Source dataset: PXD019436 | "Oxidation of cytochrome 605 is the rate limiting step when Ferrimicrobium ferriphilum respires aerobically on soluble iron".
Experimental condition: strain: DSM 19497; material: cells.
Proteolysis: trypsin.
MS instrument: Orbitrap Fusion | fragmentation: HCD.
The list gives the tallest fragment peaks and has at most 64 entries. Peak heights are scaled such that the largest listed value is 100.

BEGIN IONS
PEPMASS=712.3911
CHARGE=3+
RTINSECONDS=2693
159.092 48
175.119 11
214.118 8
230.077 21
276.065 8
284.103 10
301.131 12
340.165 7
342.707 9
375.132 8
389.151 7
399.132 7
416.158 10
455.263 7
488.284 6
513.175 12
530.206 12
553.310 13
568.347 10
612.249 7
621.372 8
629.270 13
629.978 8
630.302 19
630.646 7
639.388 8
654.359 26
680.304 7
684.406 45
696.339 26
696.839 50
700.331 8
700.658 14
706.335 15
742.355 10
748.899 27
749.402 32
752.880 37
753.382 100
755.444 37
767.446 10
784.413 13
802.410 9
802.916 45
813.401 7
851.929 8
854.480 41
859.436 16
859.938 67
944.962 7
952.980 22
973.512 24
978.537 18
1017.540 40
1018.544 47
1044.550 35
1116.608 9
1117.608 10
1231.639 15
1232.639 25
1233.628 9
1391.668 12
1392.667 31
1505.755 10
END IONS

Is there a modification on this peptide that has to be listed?
Yes, it is modified: dioxidation on W15.

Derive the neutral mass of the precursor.
2134.151 Da, calculated as (m/z − 1.00728) × 3.

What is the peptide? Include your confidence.
* GGVGLALAPGGQIAW(diox)APVIAER	0.90

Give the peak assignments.
mz,ion
175.12,y1 +R
488.28,y4 +IAE
684.41,y6 +PV
342.71,y6 2+
755.44,y7 +A
973.51,y8 +W(diox)
1044.55,y9 +A
748.90,y14 2+
784.41,y15 2+ +A
214.12,b3 +GGV
455.26,b6 +GLA
568.35,b7 +L
639.39,b8 +A
978.54,b12
621.37,b8-H2O
340.17,internal-PGGQ
159.09,Imm-W
749.40,y14 2+ M+1

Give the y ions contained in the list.
y1, y4, y6, y7, y8, y9, y14 and y15.

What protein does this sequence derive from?
Lipoprotein LpqB (FEAC_19450, A0A0D8FST7), residues 86 to 107.